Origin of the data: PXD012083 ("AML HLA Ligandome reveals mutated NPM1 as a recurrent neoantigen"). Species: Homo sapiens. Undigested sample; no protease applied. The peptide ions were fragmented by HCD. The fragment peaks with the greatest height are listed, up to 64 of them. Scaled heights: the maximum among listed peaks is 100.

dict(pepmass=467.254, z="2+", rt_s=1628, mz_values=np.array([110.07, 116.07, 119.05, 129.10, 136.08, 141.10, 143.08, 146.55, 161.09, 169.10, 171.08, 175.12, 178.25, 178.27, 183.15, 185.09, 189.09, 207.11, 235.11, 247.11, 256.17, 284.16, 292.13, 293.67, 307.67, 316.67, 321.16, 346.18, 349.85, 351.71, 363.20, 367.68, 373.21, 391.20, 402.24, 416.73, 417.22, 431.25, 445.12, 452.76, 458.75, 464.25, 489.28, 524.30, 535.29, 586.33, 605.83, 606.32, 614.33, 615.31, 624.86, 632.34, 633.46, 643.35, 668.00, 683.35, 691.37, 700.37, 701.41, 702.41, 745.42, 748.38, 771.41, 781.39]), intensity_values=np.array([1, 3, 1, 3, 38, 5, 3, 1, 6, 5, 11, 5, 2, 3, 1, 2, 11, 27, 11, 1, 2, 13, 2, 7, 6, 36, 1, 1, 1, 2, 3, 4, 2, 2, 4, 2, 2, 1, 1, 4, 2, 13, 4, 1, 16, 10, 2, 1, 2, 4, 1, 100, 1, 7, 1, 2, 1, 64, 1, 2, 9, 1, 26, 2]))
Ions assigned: y6 632.34; y6 2+ 316.67; y5 535.29; b3-H2O 284.16; y4 464.25; b2-H2O 171.08; b2 189.09; y7 745.42; a2 161.09; y6-H2O 2+ 307.67; y1 175.12; internal PA 169.10; internal PA-CO 141.10; y6-NH3 615.31; y3 363.20; y6-H2O 614.33; y7 2+ 373.21
Hits:
#1 STLPATSTR - 0.99
PTMs: none
Calculated monoisotopic mass: 932.4927 Da
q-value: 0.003
Organism: Homo sapiens
Further peaks fit a co-eluting peptide: YAGGPSGVAR, 2+, precursor 467.74. Ions: b2 235.11; b3 292.13; y4 402.24; y5 489.28; y6 586.33; y7 643.35; y8 700.37; y9 771.41